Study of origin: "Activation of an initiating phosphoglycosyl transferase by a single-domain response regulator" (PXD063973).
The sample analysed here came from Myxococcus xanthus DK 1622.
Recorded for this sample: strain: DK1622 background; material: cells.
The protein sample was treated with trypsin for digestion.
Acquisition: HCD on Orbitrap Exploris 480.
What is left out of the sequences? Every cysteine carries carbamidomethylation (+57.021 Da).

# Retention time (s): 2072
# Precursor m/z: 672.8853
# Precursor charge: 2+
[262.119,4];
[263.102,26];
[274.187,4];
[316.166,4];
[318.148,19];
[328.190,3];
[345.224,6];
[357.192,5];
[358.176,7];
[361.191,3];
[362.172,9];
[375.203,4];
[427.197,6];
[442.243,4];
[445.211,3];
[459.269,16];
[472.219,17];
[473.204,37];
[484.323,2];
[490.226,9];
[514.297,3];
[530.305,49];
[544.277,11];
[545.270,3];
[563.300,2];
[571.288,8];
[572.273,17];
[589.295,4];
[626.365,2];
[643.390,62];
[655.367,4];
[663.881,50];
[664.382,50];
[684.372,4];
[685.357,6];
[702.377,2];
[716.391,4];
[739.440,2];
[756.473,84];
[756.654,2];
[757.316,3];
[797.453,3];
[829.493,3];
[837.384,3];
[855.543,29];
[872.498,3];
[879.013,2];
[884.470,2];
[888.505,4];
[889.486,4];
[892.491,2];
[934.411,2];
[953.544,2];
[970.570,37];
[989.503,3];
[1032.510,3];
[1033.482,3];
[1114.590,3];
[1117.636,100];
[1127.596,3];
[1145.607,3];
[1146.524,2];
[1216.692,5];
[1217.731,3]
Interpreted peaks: 263.102 is internal-FD | 274.187 is y2 | 345.224 is y3 | 357.192 is b3-H2O | 358.176 is b3-NH3 | 362.172 is internal-VFD | 375.203 is b3 | 442.243 is y4-NH3 | 459.269 is y4 | 472.219 is b4-H2O | 473.204 is b4-NH3 | 490.226 is b4 | 530.305 is y5 | 571.288 is b5-H2O | 572.273 is b5-NH3 | 589.295 is b5 | 626.365 is y6-NH3 | 643.390 is y6 | 663.881 is precursor-H2O^2+ | 664.382 is precursor-NH3^2+ | 684.372 is b6-H2O | 685.357 is b6-NH3 | 702.377 is b6 | 739.440 is y7-NH3 | 756.473 is y7 | 797.453 is b7-H2O | 855.543 is y8 | 953.544 is y9-NH3 | 970.570 is y9 | 1117.636 is y10 | 1216.692 is y11
Shortlist:
1. QVFDVLLANAVR, probability 99%
PTMs: none
Molecular formula: C61H101N17O17
Calculated mass: 1343.7561 Da
Precursor error: -0.1 ppm
Bonds covered: 10 of 11
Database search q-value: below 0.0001
Protein match: histidine kinase (MXAN_4432, Q1D420)
Position in protein: 236-247
Taxon: Myxococcus xanthus
Measured neutral mass: 1343.756 Da
Stretches of unproven order: V11-R12